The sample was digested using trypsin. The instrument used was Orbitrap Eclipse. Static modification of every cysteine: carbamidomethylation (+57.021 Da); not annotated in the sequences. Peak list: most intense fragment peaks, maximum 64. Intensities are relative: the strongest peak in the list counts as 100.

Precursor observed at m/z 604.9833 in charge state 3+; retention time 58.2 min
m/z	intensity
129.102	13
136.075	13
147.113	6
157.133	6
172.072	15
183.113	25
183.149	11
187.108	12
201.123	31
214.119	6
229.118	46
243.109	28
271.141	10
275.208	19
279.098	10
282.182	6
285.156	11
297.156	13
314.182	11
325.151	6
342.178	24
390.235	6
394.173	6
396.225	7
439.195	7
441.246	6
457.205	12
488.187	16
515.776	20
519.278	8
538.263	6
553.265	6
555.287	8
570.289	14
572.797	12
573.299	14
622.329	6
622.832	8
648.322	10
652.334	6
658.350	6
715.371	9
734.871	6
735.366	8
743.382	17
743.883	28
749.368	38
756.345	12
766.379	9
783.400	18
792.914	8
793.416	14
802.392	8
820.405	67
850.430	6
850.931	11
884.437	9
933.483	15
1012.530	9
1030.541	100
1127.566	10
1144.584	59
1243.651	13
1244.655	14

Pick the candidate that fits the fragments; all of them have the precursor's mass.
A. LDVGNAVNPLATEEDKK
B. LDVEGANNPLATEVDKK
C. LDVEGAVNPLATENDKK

A = LDVGNAVNPLATEEDKK. Matched b and y fragment ions: 20 for A, 7 for B and 7 for C.

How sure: confident
Fragment annotation: 129.10: y1-H2O, 147.11: y1, 172.07: int GN, 187.11: y3-NH3^2, 201.12: a2, 214.12: int VN, 229.12: b2, 243.11: int GNA, 271.14: int VGN, 275.21: y2, 282.18: int PLA, 285.16: int NAV, 342.18: int VGNA, 390.24: y3, 396.23: int NPLA, 515.78: y9^2, 519.28: y4, 553.27: b6-NH3, 570.29: b6, 572.80: y10^2, 573.30: y10^2+i, 622.33: y11^2, 622.83: y11^2+i, 648.32: y5, 652.33: b7-NH3, 734.87: y14-NH3^2, 735.37: y14-NH3^2+i, 743.38: y14^2, 743.88: y14^2+i, 749.37: y6, 766.38: b8-NH3, 783.40: b8, 792.91: y15^2, 793.42: y15^2+i, 802.39: y7-H2O, 820.41: y7, 850.43: y16^2, 850.93: y16^2+i, 933.48: y8, 1012.53: y9-H2O, 1030.54: y9, 1127.57: y10-NH3, 1144.58: y10, 1243.65: y11, 1244.66: y11+i